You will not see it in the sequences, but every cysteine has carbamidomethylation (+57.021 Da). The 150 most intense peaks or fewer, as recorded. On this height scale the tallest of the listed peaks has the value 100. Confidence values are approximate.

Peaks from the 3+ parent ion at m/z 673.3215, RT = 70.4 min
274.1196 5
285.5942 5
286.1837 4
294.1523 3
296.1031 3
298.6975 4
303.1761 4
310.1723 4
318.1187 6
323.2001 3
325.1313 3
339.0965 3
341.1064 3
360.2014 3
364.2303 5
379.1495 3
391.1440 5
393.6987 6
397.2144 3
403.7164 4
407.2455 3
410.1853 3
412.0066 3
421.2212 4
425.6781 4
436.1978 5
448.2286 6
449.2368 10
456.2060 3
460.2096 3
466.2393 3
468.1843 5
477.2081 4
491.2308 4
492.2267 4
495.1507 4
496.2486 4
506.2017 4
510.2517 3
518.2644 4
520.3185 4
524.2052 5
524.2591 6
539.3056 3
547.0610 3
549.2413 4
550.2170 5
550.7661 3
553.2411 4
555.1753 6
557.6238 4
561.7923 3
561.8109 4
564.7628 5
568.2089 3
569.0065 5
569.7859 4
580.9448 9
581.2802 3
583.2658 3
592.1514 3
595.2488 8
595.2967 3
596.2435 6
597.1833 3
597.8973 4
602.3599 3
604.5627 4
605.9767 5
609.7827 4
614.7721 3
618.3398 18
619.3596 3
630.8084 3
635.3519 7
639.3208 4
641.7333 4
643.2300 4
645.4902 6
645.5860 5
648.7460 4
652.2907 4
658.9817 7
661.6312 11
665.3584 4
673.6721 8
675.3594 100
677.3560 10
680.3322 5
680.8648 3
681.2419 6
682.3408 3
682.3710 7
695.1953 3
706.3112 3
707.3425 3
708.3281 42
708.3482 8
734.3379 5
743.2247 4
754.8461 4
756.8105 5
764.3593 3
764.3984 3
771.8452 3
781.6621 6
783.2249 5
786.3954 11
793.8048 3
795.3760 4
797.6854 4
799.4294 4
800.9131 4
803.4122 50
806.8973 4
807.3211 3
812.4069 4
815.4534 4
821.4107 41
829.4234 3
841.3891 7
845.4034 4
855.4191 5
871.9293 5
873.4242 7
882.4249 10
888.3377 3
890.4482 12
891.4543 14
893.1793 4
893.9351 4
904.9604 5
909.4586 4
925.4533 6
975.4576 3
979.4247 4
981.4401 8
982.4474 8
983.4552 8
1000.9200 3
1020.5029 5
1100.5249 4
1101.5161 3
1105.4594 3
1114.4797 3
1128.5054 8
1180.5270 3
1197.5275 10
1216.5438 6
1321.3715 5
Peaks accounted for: 448.2286 y3 +ICR | 618.3398 y5 +GL | 675.3594 y6 +G | 803.4122 y7 +Q | 890.4482 y8 +S | 1197.5275 y10 +CF | 595.2488 b6 | 708.3281 b7 +L | 821.4107 b8 +I | 981.4401 b9 +C | 491.2308 b9++ | 1128.5054 b10 +F | 564.7628 b10++ | 318.1187 y2-NH3 | 786.3954 y7-NH3 | 393.6987 y7-NH3++ | 873.4242 y8-NH3 | 1020.5029 y9-NH3 | 510.2517 y9-H2O++ | 1180.5270 y10-NH3 | 341.1064 b4-H2O | 680.3322 a7 | 274.1196 internal IC | 294.1523 internal GVH | 364.2303 internal HLI | 524.2591 internal HLIC | 982.4474 b9 isotope | 983.4552 b9 2nd isotope
Call: ADDGVHLICFSQGGLICR
Match probability: 99%
Formula: C85H136N26O27S2
Intensity explained: 43%
Measured neutral mass: 2016.943 Da
Residues whose order the peaks leave open: A1-H6, G14-L15, I16-R18

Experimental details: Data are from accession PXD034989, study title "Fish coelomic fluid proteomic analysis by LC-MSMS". The digestion used trypsin. Note that the instrument was timsTOF Pro.